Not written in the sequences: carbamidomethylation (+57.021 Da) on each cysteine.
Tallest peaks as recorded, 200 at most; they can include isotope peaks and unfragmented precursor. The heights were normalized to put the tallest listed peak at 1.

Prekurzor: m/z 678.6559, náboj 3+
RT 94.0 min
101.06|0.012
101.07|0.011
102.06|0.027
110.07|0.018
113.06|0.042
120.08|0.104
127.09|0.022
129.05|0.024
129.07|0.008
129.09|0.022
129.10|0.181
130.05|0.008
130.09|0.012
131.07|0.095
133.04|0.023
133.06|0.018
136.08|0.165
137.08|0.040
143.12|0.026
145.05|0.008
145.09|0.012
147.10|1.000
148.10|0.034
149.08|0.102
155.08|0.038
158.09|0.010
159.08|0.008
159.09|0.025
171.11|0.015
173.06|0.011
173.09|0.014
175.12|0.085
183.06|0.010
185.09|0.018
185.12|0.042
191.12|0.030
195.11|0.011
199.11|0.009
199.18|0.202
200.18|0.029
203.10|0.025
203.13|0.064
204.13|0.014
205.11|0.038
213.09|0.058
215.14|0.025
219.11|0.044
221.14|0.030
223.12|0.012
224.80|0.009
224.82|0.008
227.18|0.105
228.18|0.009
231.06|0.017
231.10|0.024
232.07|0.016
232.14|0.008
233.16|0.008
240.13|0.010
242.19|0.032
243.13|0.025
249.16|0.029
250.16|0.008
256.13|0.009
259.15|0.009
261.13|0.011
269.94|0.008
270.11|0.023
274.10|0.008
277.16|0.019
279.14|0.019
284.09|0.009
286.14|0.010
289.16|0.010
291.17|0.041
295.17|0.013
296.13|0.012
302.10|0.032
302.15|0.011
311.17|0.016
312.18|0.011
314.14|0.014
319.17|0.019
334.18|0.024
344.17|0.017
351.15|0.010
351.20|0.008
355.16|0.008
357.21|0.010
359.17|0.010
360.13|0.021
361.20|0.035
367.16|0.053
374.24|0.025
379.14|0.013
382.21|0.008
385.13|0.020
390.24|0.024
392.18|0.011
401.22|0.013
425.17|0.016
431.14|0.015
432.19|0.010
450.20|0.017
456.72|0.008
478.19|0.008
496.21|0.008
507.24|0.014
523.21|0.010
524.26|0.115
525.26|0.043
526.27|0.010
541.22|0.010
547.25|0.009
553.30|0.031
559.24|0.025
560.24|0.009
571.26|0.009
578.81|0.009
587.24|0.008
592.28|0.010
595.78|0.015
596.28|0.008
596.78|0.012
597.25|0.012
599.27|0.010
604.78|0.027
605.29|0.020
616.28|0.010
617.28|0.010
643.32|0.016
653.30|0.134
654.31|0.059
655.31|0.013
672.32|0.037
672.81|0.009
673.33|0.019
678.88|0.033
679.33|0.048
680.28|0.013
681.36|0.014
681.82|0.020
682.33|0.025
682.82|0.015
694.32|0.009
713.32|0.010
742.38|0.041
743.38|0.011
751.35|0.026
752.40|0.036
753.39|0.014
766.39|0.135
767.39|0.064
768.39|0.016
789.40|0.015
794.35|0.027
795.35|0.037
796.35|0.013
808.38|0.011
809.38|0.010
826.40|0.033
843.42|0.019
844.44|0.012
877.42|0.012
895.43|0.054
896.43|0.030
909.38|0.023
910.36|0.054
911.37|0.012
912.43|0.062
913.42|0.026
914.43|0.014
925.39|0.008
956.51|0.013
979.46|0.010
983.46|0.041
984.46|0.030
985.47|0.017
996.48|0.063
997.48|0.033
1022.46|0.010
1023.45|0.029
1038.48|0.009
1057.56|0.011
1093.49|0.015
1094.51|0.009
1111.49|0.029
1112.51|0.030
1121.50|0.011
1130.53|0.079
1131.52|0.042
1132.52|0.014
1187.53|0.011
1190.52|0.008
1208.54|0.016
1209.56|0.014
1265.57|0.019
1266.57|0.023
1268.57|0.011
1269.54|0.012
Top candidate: IKDGEEPGPDTELEYWR [99%]
Mods: none
Formula: C90H132N22O32
Calculated monoisotopic mass: 2032.9378 Da
Explained intensity: 28%
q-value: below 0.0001
Protein: AAA+ ATPase domain-containing protein (CHLRE_11g476050v5, A0A2K3D8D3)
Neutral mass: 2032.946 Da
Residues whose order the peaks leave open: I1-K2, G4-E6
Ion assignments: 102.06: immonium E, 136.08: immonium Y, 137.08: immonium Y+i, 158.09: y1-NH3, 159.09: immonium W, 175.12: y1, 199.11: b4-NH3(2+), 242.19: b2, 270.11: int(GPD), 284.09: int(DGE-H2O), 296.13: int(PDT-H2O), 302.10: int(DGE), 314.14: int(PDT), 344.17: y2-NH3, 357.21: b3, 361.20: y2, 367.16: int(PGPD), 431.14: int(DGEE), 524.26: y3, 525.26: y3+i, 526.27: y3+2i, 547.25: y8-H2O(2+), 592.28: int(LEYW), 595.78: y9-H2O(2+), 596.28: y9-H2O(2+)+i, 604.78: y9(2+), 605.29: y9(2+)+i, 653.30: y4, 654.31: y4+i, 655.31: y4+2i, 672.32: b6, 672.81: y11-H2O(2+), 673.33: b6+i, 681.82: y11(2+), 766.39: y5, 767.39: y5+i, 768.39: y5+2i, 808.38: b8-H2O, 809.38: b8-H2O+i, 826.40: b8, 877.42: y6-H2O, 895.43: y6, 896.43: y6+i, 979.46: y7-NH3, 996.48: y7, 997.48: y7+i, 1038.48: b10, 1093.49: y8-H2O, 1111.49: y8, 1121.50: b11-H2O, 1265.57: y10, 1266.57: y10+i, 1268.57: b12

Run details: The sample was obtained from Chlamydomonas reinhardtii. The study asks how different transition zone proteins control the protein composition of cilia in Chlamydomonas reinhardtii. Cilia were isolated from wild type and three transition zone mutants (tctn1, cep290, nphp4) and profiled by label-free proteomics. Cleaved with trypsin. The spectra come from Q Exactive HF, and fragmentation was by HCD.